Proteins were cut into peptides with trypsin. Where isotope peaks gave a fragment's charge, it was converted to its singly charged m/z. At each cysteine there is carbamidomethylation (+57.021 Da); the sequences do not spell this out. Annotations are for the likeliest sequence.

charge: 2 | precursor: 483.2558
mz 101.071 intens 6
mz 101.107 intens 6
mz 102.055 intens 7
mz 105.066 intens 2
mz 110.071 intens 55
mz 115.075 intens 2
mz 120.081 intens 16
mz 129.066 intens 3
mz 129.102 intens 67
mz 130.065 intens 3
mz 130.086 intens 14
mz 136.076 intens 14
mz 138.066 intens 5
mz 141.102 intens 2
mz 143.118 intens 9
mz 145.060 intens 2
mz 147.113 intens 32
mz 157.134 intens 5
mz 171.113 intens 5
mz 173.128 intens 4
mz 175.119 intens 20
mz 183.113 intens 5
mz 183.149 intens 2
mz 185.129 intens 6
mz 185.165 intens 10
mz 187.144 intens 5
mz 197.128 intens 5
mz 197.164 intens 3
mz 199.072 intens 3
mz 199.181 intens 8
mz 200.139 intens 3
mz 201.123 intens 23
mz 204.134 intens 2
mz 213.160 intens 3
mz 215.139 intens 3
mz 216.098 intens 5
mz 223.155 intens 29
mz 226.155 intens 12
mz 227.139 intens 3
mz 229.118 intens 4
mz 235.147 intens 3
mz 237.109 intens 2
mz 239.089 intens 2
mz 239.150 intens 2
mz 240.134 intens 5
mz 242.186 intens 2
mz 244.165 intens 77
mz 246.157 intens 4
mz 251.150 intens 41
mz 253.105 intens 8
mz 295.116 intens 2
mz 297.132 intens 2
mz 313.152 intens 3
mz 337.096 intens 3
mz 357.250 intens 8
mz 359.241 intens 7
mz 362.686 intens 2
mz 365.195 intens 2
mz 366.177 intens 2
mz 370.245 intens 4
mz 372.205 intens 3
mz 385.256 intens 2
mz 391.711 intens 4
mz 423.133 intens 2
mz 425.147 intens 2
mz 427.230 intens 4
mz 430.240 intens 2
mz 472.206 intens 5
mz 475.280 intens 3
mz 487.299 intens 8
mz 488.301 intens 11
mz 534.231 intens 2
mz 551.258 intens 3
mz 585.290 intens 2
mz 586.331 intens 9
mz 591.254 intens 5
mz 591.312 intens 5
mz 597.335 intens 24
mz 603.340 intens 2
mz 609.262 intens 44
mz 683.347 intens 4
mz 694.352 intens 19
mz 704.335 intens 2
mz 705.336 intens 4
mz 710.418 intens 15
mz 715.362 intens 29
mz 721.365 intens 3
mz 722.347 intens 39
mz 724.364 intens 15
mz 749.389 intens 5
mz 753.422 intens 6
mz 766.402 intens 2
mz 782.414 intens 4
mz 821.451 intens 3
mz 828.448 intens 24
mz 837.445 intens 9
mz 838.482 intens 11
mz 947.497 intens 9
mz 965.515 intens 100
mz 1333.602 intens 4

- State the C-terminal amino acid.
  Lysine (K).

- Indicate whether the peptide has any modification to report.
  The answer is no.

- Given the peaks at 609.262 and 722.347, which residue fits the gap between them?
  The residue mass of leucine or isoleucine (L/I) is 113.084, which matches the gap of 113.085.

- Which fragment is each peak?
  - 147.113: y1
- 244.165: y2
- 357.250: y3
- 715.362: y7
- 828.448: y8
- 251.150: b2
- 609.262: b6
- 722.347: b7
- 129.102: y1-H2O
- 130.086: y1-NH3
- 226.155: y2-H2O
- 227.139: y2-NH3
- 591.254: b6-H2O
- 704.335: b7-H2O
- 223.155: a2
- 694.352: a7
- 101.107: K immonium
- 102.055: E immonium
- 110.071: H immonium

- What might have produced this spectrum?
  1. HLGEGDIPK (0.99)

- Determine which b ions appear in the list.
  b2, b6 and b7.

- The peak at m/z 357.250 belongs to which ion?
  The identity of the m/z 357.250 peak is y3: the last 3 residues (IPK), charge 1+.